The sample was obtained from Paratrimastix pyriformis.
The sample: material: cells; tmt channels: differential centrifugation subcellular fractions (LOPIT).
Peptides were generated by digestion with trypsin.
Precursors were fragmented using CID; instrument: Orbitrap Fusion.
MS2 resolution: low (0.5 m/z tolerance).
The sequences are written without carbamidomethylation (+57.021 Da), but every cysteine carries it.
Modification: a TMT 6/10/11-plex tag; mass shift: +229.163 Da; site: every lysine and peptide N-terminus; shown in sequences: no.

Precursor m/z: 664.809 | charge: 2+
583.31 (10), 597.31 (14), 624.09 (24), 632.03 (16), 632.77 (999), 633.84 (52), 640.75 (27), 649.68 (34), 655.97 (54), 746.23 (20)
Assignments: 746.23: b5, 655.97: parent-H2O++
Possible identities: {"GENSEM[Oxidation]NFR": "weak, 60%", "something else": "weak, 40%"}
Neutral mass: 1327.603 Da